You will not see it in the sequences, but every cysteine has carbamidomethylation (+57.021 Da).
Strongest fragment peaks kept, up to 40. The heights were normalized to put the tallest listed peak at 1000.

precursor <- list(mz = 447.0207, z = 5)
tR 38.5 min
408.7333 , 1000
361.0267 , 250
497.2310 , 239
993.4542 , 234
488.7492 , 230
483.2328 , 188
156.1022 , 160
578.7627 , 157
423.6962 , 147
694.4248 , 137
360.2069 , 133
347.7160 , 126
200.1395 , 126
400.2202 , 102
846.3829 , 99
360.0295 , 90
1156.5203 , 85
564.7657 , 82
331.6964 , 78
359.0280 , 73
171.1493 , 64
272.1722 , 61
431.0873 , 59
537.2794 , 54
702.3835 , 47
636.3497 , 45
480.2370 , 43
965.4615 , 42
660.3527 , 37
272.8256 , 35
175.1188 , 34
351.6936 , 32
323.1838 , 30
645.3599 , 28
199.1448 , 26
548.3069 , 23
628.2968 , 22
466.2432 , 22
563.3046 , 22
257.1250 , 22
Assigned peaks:
y1 +R 175.1188
y2 +P 272.1722
y5++ +PHR 331.6964
y6++ +G 360.2069
y7++ +P 408.7333
y7+++ 272.8256
y8++ +C 488.7492
b8 846.3829
b8++ 423.6962
b9 +F 993.4542
b9++ 497.2310
b10 +Y 1156.5203
b10++ 578.7627
b11++ +V 628.2968
y4-NH3 548.3069
y5-NH3 645.3599
y5-NH3++ 323.1838
y6-NH3 702.3835
y6-NH3++ 351.6936
y7-NH3++ 400.2202
y8-NH3++ 480.2370
a9 965.4615
Best hit: VTHAHNEGFYVCPGPHRPR (0.99)
Modified residues: only the fixed ones | Formula: C98H143N33O26S | Theoretical neutral mass: 2230.0603 Da | Intensity explained: 65% | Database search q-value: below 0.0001 | Precursor neutral mass: 2230.067 Da | Order not fixed by the main ion series: V1-G8, P15-R17

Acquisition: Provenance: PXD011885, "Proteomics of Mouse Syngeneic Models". The sample comes from Mus musculus. The sample: strain: MC38; tumor type: colorectal cancer; extract: membrane-enriched fraction. The enzyme used for digestion was trypsin. Instrument used: Q Exactive. Fragmentation used: HCD.